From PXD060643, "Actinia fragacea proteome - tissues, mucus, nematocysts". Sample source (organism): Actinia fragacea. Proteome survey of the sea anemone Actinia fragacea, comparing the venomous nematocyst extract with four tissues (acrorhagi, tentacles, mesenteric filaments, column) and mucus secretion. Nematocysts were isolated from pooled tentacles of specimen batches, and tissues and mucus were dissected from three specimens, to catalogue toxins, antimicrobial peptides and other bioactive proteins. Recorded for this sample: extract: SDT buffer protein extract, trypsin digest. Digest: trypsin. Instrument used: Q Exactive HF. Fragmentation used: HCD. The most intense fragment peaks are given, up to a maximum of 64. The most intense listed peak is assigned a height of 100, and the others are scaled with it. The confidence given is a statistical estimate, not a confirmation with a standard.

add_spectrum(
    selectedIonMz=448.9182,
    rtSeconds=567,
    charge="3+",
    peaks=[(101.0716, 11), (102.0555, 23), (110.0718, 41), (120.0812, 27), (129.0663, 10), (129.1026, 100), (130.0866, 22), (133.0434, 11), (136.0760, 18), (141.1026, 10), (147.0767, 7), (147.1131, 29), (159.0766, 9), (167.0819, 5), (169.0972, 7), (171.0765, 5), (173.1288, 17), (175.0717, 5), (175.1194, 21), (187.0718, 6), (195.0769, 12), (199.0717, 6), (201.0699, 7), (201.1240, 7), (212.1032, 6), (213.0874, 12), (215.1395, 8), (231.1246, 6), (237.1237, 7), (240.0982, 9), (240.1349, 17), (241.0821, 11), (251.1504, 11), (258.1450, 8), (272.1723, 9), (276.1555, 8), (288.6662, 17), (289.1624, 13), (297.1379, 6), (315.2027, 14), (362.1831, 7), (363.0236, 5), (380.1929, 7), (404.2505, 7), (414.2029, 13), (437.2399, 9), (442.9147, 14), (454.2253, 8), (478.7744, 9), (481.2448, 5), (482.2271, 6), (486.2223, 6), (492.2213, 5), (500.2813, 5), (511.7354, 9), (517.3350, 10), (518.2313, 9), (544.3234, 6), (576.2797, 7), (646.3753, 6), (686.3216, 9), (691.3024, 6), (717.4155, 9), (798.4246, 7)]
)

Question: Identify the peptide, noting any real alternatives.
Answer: QEIEKAEIKEK
Estimated probability: 0.99
Other contenders: nothing close

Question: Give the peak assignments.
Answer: y1-H2O = 129.10; y1 = 147.11; immonium E = 102.06; y1-NH3 = 130.09; parent-H2O+++ = 442.91; b2-NH3 = 241.08; a1 = 101.07; y4 = 517.34; y8-H2O++ = 478.77; b2-H2O = 240.10; y6 = 717.42; y2 = 276.16; y2-H2O = 258.15; y3 = 404.25; y9++ = 544.32; b4-H2O = 482.23; y5 = 646.38

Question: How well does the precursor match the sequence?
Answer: The mass error is +2.3 ppm, as the calculated m/z is 448.9172.

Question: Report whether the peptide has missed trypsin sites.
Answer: Missed sites: 2, after K5 and K9.

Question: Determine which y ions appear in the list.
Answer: y1, y2, y3, y4, y5, y6 and y9.

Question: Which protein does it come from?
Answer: Tropomyosin-1-like (LOC116307355, A0A6P8J928, Actinia tenebrosa), residues 13 to 23.